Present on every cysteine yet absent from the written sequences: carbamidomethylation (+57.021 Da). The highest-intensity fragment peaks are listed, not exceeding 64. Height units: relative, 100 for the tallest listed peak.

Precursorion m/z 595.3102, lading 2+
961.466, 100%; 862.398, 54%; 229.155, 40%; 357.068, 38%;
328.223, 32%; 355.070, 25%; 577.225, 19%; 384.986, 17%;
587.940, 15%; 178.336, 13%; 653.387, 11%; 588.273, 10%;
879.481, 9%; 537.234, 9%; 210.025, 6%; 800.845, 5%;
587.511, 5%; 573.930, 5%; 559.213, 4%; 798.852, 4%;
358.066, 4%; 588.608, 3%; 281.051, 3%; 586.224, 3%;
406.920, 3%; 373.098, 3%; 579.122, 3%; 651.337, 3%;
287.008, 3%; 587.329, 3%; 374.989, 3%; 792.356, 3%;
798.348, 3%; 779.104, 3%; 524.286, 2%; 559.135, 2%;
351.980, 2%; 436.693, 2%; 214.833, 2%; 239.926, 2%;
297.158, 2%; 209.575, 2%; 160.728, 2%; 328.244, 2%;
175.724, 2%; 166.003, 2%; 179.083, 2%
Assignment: YFPEPDIVPL (0.60)
Explained peaks:
  229.155 y2
  328.223 y3
  537.234 b4
  651.337 int PEPDIV
  653.387 y6
  862.398 b7
  879.481 y8
  961.466 b8

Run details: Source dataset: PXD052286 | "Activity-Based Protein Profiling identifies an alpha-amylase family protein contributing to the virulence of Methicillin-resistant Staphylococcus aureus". The biological source of the sample is Staphylococcus aureus. Enzyme used for proteolysis: trypsin. For these measurements the instrument was LTQ Orbitrap and fragmentation was done by CID.